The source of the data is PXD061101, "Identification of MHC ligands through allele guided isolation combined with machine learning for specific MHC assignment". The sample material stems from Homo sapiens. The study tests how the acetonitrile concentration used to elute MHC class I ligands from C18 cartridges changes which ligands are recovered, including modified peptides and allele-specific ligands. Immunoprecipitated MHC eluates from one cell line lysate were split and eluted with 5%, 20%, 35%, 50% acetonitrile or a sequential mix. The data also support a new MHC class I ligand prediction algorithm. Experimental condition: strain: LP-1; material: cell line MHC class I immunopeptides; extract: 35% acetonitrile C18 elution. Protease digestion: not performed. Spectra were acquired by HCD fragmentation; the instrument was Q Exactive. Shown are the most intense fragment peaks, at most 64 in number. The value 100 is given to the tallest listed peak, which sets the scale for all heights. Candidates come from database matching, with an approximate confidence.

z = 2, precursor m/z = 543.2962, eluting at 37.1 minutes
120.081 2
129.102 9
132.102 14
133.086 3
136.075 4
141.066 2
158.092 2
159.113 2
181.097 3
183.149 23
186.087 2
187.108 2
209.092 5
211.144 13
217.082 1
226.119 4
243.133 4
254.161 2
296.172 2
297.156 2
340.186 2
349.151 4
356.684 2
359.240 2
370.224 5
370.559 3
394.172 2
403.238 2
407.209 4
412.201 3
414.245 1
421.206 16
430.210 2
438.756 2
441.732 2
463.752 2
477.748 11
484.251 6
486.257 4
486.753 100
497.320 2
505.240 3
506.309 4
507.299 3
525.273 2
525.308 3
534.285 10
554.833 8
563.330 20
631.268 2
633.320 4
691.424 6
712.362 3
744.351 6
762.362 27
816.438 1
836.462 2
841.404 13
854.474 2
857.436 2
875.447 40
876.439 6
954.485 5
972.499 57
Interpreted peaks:
  132.102 y1
  633.320 y5
  762.362 y6
  875.447 y7
  972.499 y8
  486.753 y8^2
  211.144 b2
  954.485 b8
  477.748 b8^2
  744.351 y6-18
  857.436 y7-18
  183.149 a2
  534.285 precursor-18^2
  243.133 int. IE
  340.186 int. PIE
Potential peptides:
* LPIEDRETI, 45%
* IPIERESEL, 45%
Another sequence also explains some of the peaks.
Measured neutral mass: 1084.578 Da